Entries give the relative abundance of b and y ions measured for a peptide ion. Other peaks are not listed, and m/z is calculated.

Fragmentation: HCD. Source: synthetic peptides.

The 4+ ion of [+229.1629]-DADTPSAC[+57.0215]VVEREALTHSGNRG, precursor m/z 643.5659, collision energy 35
m=232.140 h=4 y2
m=314.152 h=28 y6 2+
m=345.197 h=57 b1
m=364.675 h=8 y7 2+
m=403.205 h=23 y4
m=416.234 h=20 b2
m=490.237 h=80 y5
m=531.261 h=100 b3
m=599.308 h=9 y11 2+
m=627.296 h=28 y6
m=632.309 h=93 b4
m=663.829 h=8 y12 2+
m=713.363 h=30 y13 2+
m=728.343 h=14 y7
m=729.362 h=6 b5
m=762.898 h=29 y14 2+
m=816.394 h=13 b6
m=830.396 h=6 b13 2+
m=841.427 h=5 y8
m=842.913 h=29 y15 2+
m=865.914 h=16 b14 2+
m=878.431 h=29 y16 2+
m=887.431 h=15 b7
m=921.947 h=28 y17 2+
m=922.456 h=30 b15 2+
m=970.474 h=12 y18 2+
m=972.980 h=7 b16 2+

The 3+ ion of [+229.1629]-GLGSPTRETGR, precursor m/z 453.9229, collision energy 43
m=175.119 h=100 y1
m=232.140 h=15 y2
m=287.192 h=39 b1
m=333.188 h=46 y3
m=400.276 h=42 b2
m=408.720 h=13 y7 2+
m=457.297 h=98 b3
m=462.231 h=43 y4
m=480.746 h=11 y9 2+
m=537.289 h=13 y10 2+
m=544.329 h=94 b4
m=593.325 h=19 b10 2+

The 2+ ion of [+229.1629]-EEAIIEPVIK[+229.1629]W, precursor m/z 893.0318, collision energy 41
m=359.213 h=24 b1
m=488.255 h=61 b2
m=559.292 h=100 b3
m=562.355 h=37 y2
m=672.377 h=89 b4
m=675.439 h=21 y3
m=774.508 h=4 y4
m=785.461 h=43 b5
m=790.987 h=3 b10 2+
m=871.560 h=37 y5
m=914.503 h=48 b6
m=1000.603 h=9 y6
m=1011.556 h=7 b7
m=1110.624 h=9 b8
m=1113.687 h=6 y7
m=1223.708 h=3 b9
m=1226.771 h=1 y8
m=1297.808 h=1 y9
m=1426.851 h=2 y10

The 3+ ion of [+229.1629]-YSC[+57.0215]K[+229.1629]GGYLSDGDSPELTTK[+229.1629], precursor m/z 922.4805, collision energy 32
m=376.276 h=19 y1
m=393.234 h=8 b1
m=459.279 h=8 y6 2+
m=477.323 h=18 y2
m=480.266 h=3 b2
m=499.281 h=5 b4 2+
m=502.795 h=1 y7 2+
m=527.791 h=4 b5 2+
m=556.302 h=6 b6 2+
m=578.371 h=30 y3
m=637.834 h=24 b7 2+
m=640.296 h=2 b3
m=691.455 h=19 y4
m=694.376 h=29 b8 2+
m=737.892 h=14 b9 2+
m=746.391 h=2 y12 2+
m=795.405 h=87 b10 2+
m=820.498 h=8 y5
m=823.916 h=7 b11 2+
m=881.430 h=100 b12 2+
m=917.551 h=36 y6
m=924.946 h=34 b13 2+
m=973.472 h=2 b14 2+
m=997.554 h=1 b4
m=1004.583 h=39 y7
m=1037.993 h=20 b15 2+
m=1054.576 h=1 b5
m=1063.573 h=2 y16 2+
m=1094.535 h=9 b16 2+
m=1119.609 h=3 y8
m=1143.588 h=2 y17 2+
m=1145.059 h=4 b17 2+
m=1176.631 h=27 y9
m=1187.104 h=8 y18 2+
m=1195.583 h=2 b18 2+
m=1274.660 h=6 b7
m=1291.658 h=5 y10
m=1378.690 h=9 y11
m=1387.744 h=3 b8
m=1474.776 h=2 b9
m=1491.774 h=3 y12
m=1589.803 h=4 b10
m=1654.837 h=1 y13
m=1761.852 h=2 b12
m=1768.880 h=1 y15
m=1848.884 h=2 b13

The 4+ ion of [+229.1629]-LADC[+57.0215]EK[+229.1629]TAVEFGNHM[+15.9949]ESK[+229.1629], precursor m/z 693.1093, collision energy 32
m=343.254 h=11 b1
m=370.197 h=3 y4 2+
m=376.276 h=24 y1
m=438.726 h=30 y5 2+
m=463.308 h=32 y2
m=495.747 h=5 y6 2+
m=524.258 h=3 y7 2+
m=529.318 h=22 b3
m=588.328 h=8 b6 2+
m=592.350 h=57 y3
m=597.792 h=11 y8 2+
m=638.852 h=8 b7 2+
m=651.349 h=5 y13 3+
m=674.371 h=30 b8 2+
m=689.349 h=73 b4
m=723.905 h=19 b9 2+
m=726.696 h=30 b15 3+
m=739.386 h=32 y4
m=747.706 h=14 y15 3+
m=769.710 h=14 b16 3+
m=788.426 h=51 b10 2+
m=809.728 h=3 y17 3+
m=861.960 h=14 b11 2+
m=876.445 h=3 y5
m=890.471 h=27 b12 2+
m=947.493 h=100 b13 2+
m=1016.022 h=3 b14 2+

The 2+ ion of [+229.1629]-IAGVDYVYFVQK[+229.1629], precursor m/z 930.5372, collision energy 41
m=343.254 h=50 b1
m=376.276 h=34 y1
m=414.291 h=29 b2
m=471.313 h=40 b3
m=504.334 h=31 y2
m=570.381 h=17 b4
m=603.403 h=17 y3
m=685.408 h=100 b5
m=750.471 h=14 y4
m=848.472 h=47 b6
m=913.534 h=15 y5
m=947.540 h=32 b7
m=1012.603 h=4 y6
m=1110.603 h=15 b8
m=1175.666 h=4 y7
m=1257.672 h=5 b9
m=1290.693 h=2 y8
m=1356.740 h=1 b10
m=1517.820 h=1 y11

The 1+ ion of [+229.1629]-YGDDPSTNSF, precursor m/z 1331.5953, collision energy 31
m=393.234 h=6 b1
m=450.255 h=2 b2
m=565.282 h=25 b3
m=652.294 h=3 y6
m=680.309 h=100 b4
m=777.362 h=2 b5
m=864.394 h=4 b6
m=965.441 h=3 b7
m=1079.484 h=5 b8
m=1166.516 h=3 b9

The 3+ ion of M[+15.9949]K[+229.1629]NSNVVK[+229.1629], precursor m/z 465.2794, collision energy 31
m=238.176 h=2 y2 2+
m=253.154 h=2 b2 2+
m=310.175 h=17 b3 2+
m=353.691 h=7 b4 2+
m=376.276 h=66 y1
m=410.713 h=11 b5 2+
m=460.247 h=15 b6 2+
m=475.344 h=100 y2
m=505.301 h=20 b2
m=574.413 h=27 y3
m=619.344 h=7 b3
m=623.898 h=2 y7 2+
m=688.456 h=14 y4
m=706.376 h=4 b4
m=775.488 h=5 y5
m=820.418 h=6 b5
m=889.530 h=1 y6

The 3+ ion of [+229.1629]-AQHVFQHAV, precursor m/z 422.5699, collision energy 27
m=118.086 h=12 y1
m=189.123 h=27 y2
m=283.666 h=98 b3 2+
m=301.158 h=1 y5 2+
m=301.207 h=6 b1
m=326.182 h=33 y3
m=333.200 h=44 b4 2+
m=350.692 h=4 y6 2+
m=406.734 h=26 b5 2+
m=419.222 h=6 y7 2+
m=429.266 h=75 b2
m=454.241 h=5 y4
m=470.764 h=100 b6 2+
m=539.293 h=51 b7 2+
m=566.325 h=58 b3
m=574.812 h=6 b8 2+
m=601.309 h=35 y5
m=665.393 h=8 b4
m=700.378 h=12 y6
m=812.462 h=7 b5
m=940.520 h=14 b6

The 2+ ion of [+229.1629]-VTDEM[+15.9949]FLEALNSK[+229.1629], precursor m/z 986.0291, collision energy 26
m=329.239 h=62 b1
m=376.276 h=25 y1
m=430.286 h=12 b2
m=463.308 h=25 y2
m=545.313 h=100 b3
m=577.351 h=38 y3
m=674.356 h=25 b4
m=690.435 h=25 y4
m=761.472 h=50 y5
m=890.514 h=25 y6
m=1003.599 h=12 y7
m=1081.544 h=12 b7
m=1210.586 h=12 b8
m=1426.745 h=12 y10

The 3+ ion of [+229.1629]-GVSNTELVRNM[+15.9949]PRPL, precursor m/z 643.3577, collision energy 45
m=132.102 h=10 y1
m=229.155 h=100 y2
m=287.192 h=35 b1
m=385.256 h=5 y3
m=386.260 h=56 b2
m=473.292 h=44 b3
m=482.309 h=51 y4
m=587.335 h=76 b4
m=593.343 h=33 b9 2+
m=629.344 h=5 y5
m=650.365 h=30 b10 2+
m=671.369 h=5 y11 2+
m=688.383 h=53 b5
m=772.409 h=5 b12 2+
m=817.425 h=89 b6
m=930.509 h=29 b7
m=1029.578 h=14 b8
m=1341.731 h=3 y11

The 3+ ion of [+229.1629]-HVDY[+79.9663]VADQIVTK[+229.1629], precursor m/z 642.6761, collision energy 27
m=288.700 h=2 y3 2+
m=345.242 h=1 y4 2+
m=367.229 h=1 b1
m=376.276 h=26 y1
m=409.271 h=2 y5 2+
m=412.681 h=17 b4 2+
m=462.215 h=24 b5 2+
m=466.298 h=2 b2
m=477.323 h=74 y2
m=497.733 h=22 b6 2+
m=555.247 h=41 b7 2+
m=576.392 h=100 y3
m=581.324 h=3 b3
m=619.276 h=99 b8 2+
m=675.818 h=30 b9 2+
m=689.476 h=22 y4
m=725.352 h=2 b10 2+
m=775.876 h=2 b11 2+
m=817.534 h=3 y5
m=824.354 h=4 b4
m=923.423 h=10 b5
m=932.561 h=3 y6
m=994.460 h=10 b6
m=1109.487 h=12 b7
m=1237.545 h=8 b8
m=1350.629 h=1 b9

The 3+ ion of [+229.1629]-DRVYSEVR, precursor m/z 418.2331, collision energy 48
m=175.119 h=100 y1
m=251.153 h=34 b2 2+
m=274.187 h=81 y2
m=300.687 h=5 b3 2+
m=345.197 h=35 b1
m=382.219 h=7 b4 2+
m=403.230 h=8 y3
m=425.735 h=7 b5 2+
m=454.751 h=3 y7 2+
m=490.262 h=29 y4
m=501.298 h=2 b2
m=653.325 h=18 y5
m=752.394 h=6 y6